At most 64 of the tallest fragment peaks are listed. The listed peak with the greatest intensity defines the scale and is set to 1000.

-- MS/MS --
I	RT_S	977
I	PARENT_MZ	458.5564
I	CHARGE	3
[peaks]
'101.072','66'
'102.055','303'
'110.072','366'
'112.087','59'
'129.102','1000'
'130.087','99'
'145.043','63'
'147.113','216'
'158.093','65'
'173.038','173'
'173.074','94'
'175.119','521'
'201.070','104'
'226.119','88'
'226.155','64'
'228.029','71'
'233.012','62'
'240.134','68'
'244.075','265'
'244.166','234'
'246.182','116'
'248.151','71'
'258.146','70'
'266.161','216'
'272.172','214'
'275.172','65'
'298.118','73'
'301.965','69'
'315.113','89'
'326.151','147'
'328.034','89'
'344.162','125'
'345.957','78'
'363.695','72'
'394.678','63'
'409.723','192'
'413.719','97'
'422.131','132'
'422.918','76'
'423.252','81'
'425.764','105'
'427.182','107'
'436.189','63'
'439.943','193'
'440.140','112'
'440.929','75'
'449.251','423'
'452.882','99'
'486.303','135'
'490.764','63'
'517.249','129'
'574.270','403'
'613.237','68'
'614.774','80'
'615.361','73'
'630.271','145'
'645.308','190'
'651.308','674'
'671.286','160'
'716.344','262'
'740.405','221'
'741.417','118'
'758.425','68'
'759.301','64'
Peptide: KQEEDEENKPK (confidence 0.90)
PTMs: none | Explained intensity: 25% | Bond coverage: 4 of 10 | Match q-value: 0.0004 | Protein match: Ankyrin repeat and KH domain-containing protein 1 (ANKHD1, Q8IWZ3) | Location: 1470-1480 | Organism: Homo sapiens | Precursor neutral mass: 1372.647 Da
Peaks accounted for: 147.113 y1; 244.166 y2; 486.303 y4; 630.271 b5; 129.102 y1-H2O; 130.087 y1-NH3; 226.155 y2-H2O; 363.695 y6-H2O++; 614.774 y10-NH3++; 240.134 b2-NH3; 452.882 prec-NH3+++; 101.072 imm Q; 102.055 imm E

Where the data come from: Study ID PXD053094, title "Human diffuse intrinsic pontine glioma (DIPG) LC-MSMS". The material is from Homo sapiens. Sample details: material: anti-Flag immunoprecipitate from whole-cell lysate; extract: Flag affinity pull-down, SDS-PAGE gel bands. Enzymatic digestion was performed using trypsin. For these measurements the instrument was Q Exactive HF and fragmentation was done by HCD.